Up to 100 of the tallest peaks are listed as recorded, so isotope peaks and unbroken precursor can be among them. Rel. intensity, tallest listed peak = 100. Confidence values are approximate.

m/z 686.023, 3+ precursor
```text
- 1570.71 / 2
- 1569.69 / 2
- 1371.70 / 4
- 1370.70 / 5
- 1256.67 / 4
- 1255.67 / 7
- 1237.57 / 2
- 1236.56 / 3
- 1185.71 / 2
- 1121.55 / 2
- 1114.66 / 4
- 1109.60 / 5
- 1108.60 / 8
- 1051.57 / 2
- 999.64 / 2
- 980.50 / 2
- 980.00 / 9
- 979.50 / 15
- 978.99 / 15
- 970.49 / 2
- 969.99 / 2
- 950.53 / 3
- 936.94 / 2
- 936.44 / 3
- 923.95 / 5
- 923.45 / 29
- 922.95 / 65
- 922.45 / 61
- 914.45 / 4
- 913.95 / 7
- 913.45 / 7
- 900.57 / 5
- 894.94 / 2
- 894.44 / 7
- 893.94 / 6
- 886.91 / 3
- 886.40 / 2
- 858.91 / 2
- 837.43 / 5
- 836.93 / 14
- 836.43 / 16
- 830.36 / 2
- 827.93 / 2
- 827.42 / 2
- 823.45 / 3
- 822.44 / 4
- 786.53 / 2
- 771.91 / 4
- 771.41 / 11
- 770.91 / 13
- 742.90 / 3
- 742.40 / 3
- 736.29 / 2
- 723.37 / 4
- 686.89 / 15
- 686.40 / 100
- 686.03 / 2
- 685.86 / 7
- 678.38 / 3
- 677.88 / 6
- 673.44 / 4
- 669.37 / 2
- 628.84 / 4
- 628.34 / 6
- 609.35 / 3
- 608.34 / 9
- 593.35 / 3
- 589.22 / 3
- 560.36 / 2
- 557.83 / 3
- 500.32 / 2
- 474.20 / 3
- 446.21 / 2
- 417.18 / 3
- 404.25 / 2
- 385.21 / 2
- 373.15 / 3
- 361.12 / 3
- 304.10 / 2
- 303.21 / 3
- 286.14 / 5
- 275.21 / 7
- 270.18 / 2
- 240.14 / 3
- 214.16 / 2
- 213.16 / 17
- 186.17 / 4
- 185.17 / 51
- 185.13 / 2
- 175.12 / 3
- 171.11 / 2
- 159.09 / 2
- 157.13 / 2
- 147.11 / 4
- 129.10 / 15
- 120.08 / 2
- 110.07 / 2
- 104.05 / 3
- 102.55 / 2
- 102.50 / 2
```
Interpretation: VLGDMGLDFGTKVDGFEKK [99%]
Molecular formula: C92H146N22O29S; Theoretical neutral mass: 2055.0347 Da; Matched intensity: 70%; Bonds covered: 17 of 18; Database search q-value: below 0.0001; Species: Nitratidesulfovibrio vulgaris; Measured neutral mass: 2055.047 Da; Order not fixed by the main ion series: G15-F16
Interpreted peaks:
147.11: y1
275.21: y2
404.25: y3
608.34: y5
723.37: y6
822.44: y7
950.53: y8
1051.57: y9
1108.60: y10
1255.67: y11
628.34: y11^2+
1370.70: y12
742.40: y13^2+
770.91: y14^2+
836.43: y15^2+
893.94: y16^2+
922.45: y17^2+
978.99: y18^2+
213.16: b2
270.18: b3
385.21: b4
129.10: y1-18
827.42: y15-18^2+
913.45: y17-18^2+
969.99: y18-18^2+
185.17: a2
171.11: int(LG)
286.14: int(LGD)
304.10: int(GDM)
361.12: int(GDMG)
417.18: int(LGDM)
104.05: Imm-M
120.08: Imm-F
186.17: a2 isotope
214.16: b2 isotope
609.35: y5 isotope
628.84: y11^2+ isotope
742.90: y13^2+ isotope
771.41: y14^2+ isotope
771.91: y14^2+ 2nd isotope
823.45: y7 isotope
827.93: y15-18^2+ isotope
836.93: y15^2+ isotope
837.43: y15^2+ 2nd isotope
894.44: y16^2+ isotope
894.94: y16^2+ 2nd isotope
913.95: y17-18^2+ isotope
914.45: y17-18^2+ 2nd isotope
922.95: y17^2+ isotope
923.45: y17^2+ 2nd isotope
923.95: y17^2+ 3rd isotope
970.49: y18-18^2+ isotope
979.50: y18^2+ isotope
980.00: y18^2+ 2nd isotope
980.50: y18^2+ 3rd isotope
1109.60: y10 isotope
1256.67: y11 isotope
1371.70: y12 isotope

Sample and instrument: The study covers Nitratidesulfovibrio vulgaris str. Hildenborough and Methanococcus maripaludis S2. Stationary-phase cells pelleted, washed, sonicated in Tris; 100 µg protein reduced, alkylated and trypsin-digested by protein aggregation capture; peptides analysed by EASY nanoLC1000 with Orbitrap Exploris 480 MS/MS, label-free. Sample details: material: whole cells; medium: CCMA medium, anaerobic, 37 °C; time: stationary phase. Digest: trypsin. Instrument = Orbitrap Exploris 480; fragmentation = HCD.